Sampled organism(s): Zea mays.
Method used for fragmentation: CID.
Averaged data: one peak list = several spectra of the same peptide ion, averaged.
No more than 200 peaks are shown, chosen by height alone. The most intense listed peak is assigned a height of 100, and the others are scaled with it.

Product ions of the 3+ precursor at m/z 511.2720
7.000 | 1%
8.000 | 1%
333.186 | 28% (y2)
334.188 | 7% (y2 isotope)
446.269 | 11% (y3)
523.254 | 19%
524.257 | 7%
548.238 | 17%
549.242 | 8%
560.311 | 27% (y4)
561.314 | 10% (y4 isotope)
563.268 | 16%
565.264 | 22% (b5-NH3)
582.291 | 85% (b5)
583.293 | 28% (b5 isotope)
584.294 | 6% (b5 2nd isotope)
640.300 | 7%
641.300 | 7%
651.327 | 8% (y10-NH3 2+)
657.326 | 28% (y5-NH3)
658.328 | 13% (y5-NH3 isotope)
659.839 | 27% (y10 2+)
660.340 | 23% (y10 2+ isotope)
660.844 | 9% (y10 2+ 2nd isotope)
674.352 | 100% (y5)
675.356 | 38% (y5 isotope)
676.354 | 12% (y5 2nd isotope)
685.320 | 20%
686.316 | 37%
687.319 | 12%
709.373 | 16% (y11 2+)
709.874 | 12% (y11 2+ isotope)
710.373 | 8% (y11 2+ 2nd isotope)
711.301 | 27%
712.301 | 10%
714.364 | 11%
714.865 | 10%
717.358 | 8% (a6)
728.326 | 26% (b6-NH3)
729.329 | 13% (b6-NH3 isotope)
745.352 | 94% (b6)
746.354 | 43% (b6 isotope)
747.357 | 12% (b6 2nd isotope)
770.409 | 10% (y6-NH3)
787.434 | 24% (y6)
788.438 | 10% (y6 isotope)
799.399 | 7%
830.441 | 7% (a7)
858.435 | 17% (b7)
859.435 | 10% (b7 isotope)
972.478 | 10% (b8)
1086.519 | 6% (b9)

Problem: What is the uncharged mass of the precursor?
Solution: Using (m/z − 1.00728) × 3, the mass is 1530.794 Da.

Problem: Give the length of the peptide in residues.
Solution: 12 residues.

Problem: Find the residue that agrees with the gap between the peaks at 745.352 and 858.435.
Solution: Gap: 113.083 | Match: leucine or isoleucine (L/I) | Residue mass: 113.084

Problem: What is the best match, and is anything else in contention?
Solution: NVRPDYLNNIWK
Confidence: 0.99

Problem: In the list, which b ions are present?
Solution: b5, b6, b7, b8 and b9.

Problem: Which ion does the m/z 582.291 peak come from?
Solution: The peak at m/z 582.291 is assigned to b5, which represents the first 5 residues (NVRPD), charge 1+.

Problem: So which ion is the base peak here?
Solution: The signal at m/z 674.352 is annotated y5: the last 5 residues (NNIWK), charge 1+.

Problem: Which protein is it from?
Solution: Superoxide dismutase [Mn] 3.1, mitochondrial (SODA.4, P09233), residues 208 to 219 (other genes whose proteins hold it: 3).